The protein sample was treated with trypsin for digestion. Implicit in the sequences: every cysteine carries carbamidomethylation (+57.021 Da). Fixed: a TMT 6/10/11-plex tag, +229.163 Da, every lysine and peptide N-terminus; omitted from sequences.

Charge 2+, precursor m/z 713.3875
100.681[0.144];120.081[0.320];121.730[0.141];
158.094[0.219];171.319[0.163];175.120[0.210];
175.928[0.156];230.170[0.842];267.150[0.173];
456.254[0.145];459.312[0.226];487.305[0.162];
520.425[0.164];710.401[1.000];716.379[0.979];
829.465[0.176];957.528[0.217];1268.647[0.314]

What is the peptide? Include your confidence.
GSLNDLQFFR (confidence 0.99)

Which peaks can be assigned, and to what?
175.12 (y1 +R), 710.40 (y5), 487.31 (b3 +GSL), 716.38 (b5 +ND), 829.47 (b6 +L), 957.53 (b7 +Q), 158.09 (y1-NH3), 459.31 (a3), 120.08 (imm. F), 230.17 (cleaved tag)

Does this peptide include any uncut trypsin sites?
None.

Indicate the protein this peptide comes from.
Zinc-alpha-2-glycoprotein (AZGP1, P25311), residues 51 to 60.

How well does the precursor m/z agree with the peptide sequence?
With a calculated m/z of 713.3880, the error comes to -0.7 ppm.